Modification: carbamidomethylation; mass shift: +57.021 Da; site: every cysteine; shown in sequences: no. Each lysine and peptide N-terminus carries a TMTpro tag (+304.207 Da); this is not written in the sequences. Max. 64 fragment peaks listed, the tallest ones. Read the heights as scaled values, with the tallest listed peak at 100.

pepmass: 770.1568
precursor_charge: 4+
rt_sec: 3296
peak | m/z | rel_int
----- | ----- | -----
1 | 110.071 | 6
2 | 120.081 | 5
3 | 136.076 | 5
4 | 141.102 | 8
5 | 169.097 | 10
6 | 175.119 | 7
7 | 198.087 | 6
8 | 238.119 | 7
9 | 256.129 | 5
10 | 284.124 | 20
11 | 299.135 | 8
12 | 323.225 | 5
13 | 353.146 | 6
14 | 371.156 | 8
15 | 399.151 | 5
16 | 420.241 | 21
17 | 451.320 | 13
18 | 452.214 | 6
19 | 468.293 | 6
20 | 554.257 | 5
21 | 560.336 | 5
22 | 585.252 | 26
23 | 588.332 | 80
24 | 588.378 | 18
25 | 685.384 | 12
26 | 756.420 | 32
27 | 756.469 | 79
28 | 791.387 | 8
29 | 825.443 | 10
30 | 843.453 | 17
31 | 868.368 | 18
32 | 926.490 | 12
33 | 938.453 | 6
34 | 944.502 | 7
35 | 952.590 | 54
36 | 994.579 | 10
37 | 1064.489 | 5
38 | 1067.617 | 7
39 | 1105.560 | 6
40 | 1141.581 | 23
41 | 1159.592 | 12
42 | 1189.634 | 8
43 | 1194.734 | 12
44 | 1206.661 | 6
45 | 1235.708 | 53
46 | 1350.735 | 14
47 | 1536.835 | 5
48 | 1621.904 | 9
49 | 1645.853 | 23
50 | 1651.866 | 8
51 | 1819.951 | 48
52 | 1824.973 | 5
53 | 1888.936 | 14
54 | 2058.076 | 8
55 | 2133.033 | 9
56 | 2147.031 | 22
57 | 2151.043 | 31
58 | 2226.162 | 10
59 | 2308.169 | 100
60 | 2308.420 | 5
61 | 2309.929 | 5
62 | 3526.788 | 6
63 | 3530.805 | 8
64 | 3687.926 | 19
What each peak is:
  110.07 immonium H
  141.10 internal PA-CO
  169.10 internal PA
  238.12 internal PAS-H2O
  256.13 internal PAS
  284.12 internal PAD
  371.16 internal PADS
  399.15 internal DPAD
  420.24 b1
  451.32 y1
  560.34 a3
  585.25 internal PADSVD
  588.33 b3
  588.38 y2
  685.38 b4
  756.42 b5
  756.47 y4
  825.44 b6-H2O
  843.45 b6
  926.49 b7-H2O
  944.50 b7
  952.59 y6
  1067.62 y7
  1141.58 b9-H2O
  1159.59 b9
  1235.71 y9
  1350.74 y10
  1536.84 y12
  1651.87 y13
  1819.95 y15
Top hit: DPAPASTQSVPADSVDPADPVPAHK (secure)
Elemental formula: C122[13C]14H215N31[15N]4O45; Theoretical neutral mass: 3076.5962 Da; Precursor mass error: +0.6 ppm; Explained intensity: 60%; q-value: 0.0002; Stretches of unproven order: P2-A3, Q8-S9, P11-A12, S14-V15, P17-A18, P20-V21, P22-A23

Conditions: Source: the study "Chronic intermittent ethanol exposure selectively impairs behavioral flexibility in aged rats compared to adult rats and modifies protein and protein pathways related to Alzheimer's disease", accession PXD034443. The sample is from Rattus norvegicus. The sample: material: hippocampus; time: aged (70 weeks old at start); tmt mix: ethanol gavage and water gavage rats; fraction: 12. The proteins were cleaved with trypsin. The instrument was Q Exactive HF.